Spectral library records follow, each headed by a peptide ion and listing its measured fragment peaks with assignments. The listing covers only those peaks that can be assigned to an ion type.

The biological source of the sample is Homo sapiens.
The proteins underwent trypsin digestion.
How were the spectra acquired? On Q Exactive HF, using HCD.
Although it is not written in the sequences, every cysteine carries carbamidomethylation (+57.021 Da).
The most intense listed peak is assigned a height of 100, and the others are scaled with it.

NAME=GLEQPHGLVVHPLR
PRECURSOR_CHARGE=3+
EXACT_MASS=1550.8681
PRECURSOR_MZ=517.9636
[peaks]
101.0717 = 15 [Q immonium]
102.0555 = 8 [E immonium]
110.0717 = 59 [H immonium]
112.0876 = 5 [R-NH3 immonium]
143.1180 = 100 [a2+]
171.1129 = 57 [b2+]
175.1193 = 33 [y1+]
185.1652 = 5 [LV-CO internal]
195.0874 = 5 [HG internal]
207.1241 = 7 [PH-CO internal]
213.1604 = 5 [LV internal]
235.1190 = 34 [PH internal]
240.0981 = 16 [EQ-H2O internal]
258.1090 = 8 [EQ internal]
288.2030 = 5 [y2+]
300.1548 = 7 [b3+]
368.2286 = 5 [y3-NH3+]
385.2562 = 50 [y3+]
504.2919 = 5 [PHGLV internal]
507.2607 = 5 [b5-H2O+]
514.3129 = 8 [y9++]
522.3160 = 21 [y4+]
562.8374 = 7 [y10++]
621.3849 = 16 [y5+]
720.4549 = 15 [y6+]
890.5566 = 40 [y8+]
1124.6702 = 6 [y10+]
Confidence in the match: 99%

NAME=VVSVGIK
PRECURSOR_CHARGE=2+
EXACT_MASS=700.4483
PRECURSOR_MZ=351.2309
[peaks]
129.1025 = 13 [y1-H2O+]
130.0865 = 16 [y1-NH3+]
147.1128 = 33 [y1+]
159.1129 = 11 [VS-CO internal]
171.1492 = 100 [a2+]
187.1080 = 14 [VS internal]
199.1444 = 15 [b2+]
244.1293 = 43 [SVG internal]
260.1971 = 11 [y2+]
317.2184 = 38 [y3+]
343.1976 = 7 [VSVG internal]
357.2134 = 4 [SVGI internal]
416.2870 = 11 [y4+]
503.3191 = 70 [y5+]
584.3790 = 3 [y6-H2O+]
602.3875 = 30 [y6+]
Confidence in the match: 99%

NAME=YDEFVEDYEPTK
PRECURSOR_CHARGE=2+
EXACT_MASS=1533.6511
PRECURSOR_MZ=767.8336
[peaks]
102.0554 = 11 [E immonium]
120.0810 = 14 [F immonium]
129.1025 = 32 [y1-H2O+]
136.0758 = 100 [Y immonium]
147.1129 = 14 [y1+]
199.1075 = 8 [PT internal]
227.1022 = 15 [EP internal]
245.0770 = 32 [DE internal]
251.1025 = 33 [a2+]
279.0970 = 60 [b2+]
345.2131 = 81 [y3+]
380.1432 = 10 [a3+]
408.1396 = 38 [b3+]
881.3885 = 34 [y7+]
980.4589 = 28 [y8+]
1110.4911 = 9 [y9-NH3+]
Confidence in the match: 99%

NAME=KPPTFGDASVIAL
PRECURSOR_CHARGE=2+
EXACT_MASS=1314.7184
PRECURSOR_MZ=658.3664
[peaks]
120.0810 = 18 [F immonium]
132.1020 = 61 [y1+]
185.1286 = 39 [y2-H2O+]
203.1392 = 68 [y2+]
226.1548 = 4 [b2+]
296.1599 = 5 [PPT internal]
442.2200 = 5 [b9-H2O++]
443.2288 = 4 [PPTF internal]
571.3240 = 4 [b5+]
615.2784 = 10 [PPTFGD internal]
743.3683 = 4 [b7+]
814.4060 = 4 [b8+]
883.4312 = 41 [b9-H2O+]
901.4429 = 35 [b9+]
972.5135 = 12 [a10+]
982.4981 = 28 [b10-H2O+]
1000.5103 = 100 [b10+]
1113.5928 = 23 [b11+]
Confidence in the match: 99%

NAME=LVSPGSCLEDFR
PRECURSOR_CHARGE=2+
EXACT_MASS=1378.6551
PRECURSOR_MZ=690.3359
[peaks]
102.0556 = 5 [E immonium]
120.0812 = 12 [F immonium]
133.0434 = 5 [C(cam) immonium]
155.0815 = 16 [PG internal]
157.0974 = 26 [SP-CO internal]
159.1130 = 4 [VS-CO internal]
175.1193 = 17 [y1+]
185.0925 = 11 [SP internal]
185.1650 = 65 [a2+]
187.1082 = 9 [VS internal]
213.1596 = 36 [b2+]
215.1391 = 25 [LE-CO internal]
224.1031 = 5 [SPG-H2O internal]
225.1236 = 9 [LE-H2O internal]
242.1138 = 11 [SPG internal]
243.1341 = 62 [LE internal]
300.1920 = 14 [b3+]
322.1875 = 100 [y2+]
329.1439 = 3 [SPGS internal]
437.2124 = 9 [y3+]
540.7429 = 36 [y9++]
566.2578 = 14 [y4+]
584.2584 = 15 [y10++]
679.3417 = 12 [y5+]
839.3718 = 15 [y6+]
926.4067 = 18 [y7+]
983.4277 = 46 [y8+]
1080.4773 = 34 [y9+]
1167.5143 = 26 [y10+]
Confidence in the match: 99%